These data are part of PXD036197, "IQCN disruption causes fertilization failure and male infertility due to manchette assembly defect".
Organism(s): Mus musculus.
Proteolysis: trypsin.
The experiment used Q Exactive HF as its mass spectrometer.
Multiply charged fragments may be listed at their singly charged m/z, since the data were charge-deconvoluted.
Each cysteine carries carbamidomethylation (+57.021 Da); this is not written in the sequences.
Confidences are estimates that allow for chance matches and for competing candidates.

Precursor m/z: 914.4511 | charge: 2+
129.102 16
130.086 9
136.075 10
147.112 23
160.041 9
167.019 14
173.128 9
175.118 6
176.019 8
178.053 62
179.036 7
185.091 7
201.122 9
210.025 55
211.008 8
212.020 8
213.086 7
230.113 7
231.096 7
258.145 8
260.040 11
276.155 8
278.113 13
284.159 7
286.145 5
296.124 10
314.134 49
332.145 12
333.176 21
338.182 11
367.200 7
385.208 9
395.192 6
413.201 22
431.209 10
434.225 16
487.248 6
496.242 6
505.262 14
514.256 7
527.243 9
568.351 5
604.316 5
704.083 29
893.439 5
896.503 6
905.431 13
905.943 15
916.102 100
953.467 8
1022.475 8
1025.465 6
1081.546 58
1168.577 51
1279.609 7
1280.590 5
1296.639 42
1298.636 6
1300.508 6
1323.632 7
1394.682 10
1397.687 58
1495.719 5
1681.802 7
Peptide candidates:
* TETVKQTQTSEVYDAK (prob. 80%)
Peak identities: 1397.69 is y12, 314.13 is b3-18, 147.11 is y1, 413.20 is b4-18, 333.18 is y3, 129.10 is y1-18, 905.94 is parent-17^2, 905.43 is parent-18^2, 332.15 is b3, 136.08 is immonium Y, 431.21 is b4, 130.09 is y1-17, 201.12 is y2-17, 1022.48 is y9-18, 1681.80 is b15, 231.10 is b2, 213.09 is b2-18, 496.24 is y4, 1495.72 is b13